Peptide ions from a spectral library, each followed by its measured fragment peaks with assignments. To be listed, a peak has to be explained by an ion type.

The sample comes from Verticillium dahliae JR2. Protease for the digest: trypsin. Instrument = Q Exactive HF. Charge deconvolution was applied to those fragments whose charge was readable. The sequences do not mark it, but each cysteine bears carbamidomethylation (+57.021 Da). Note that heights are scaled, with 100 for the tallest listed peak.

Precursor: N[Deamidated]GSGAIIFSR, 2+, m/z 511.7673
[
86.097;29 Imm-L/I
120.081;33 Imm-F
145.061;41 a2
173.057;43 b2
175.120;15 y1
216.098;11 internal-SGA
260.087;9 b3
262.150;11 y2
370.137;25 b5-H2O
388.144;13 b5
392.196;9 y3-NH3
409.216;48 y3
522.305;100 y4
635.390;78 y5
706.422;12 y6
763.439;32 y7
]
Match confidence: confident

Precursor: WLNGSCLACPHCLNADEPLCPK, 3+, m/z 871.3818
[
183.150;7 internal-PL-CO
211.144;6 internal-PL
226.155;10 y2-H2O
235.119;7 internal-PH
244.166;42 y2
272.176;100 a2
300.170;14 b2
371.175;9 internal-PLC
395.152;4 internal-CPH
404.196;21 y3
614.333;35 y5
725.363;8 y6-H2O
743.377;20 y6
858.403;5 y7
929.440;6 y8
1043.485;11 y9
1156.573;5 y10
1316.590;13 y11
1453.658;6 y12
1550.704;43 y13
1710.737;4 y14
]
Match confidence: fairly confident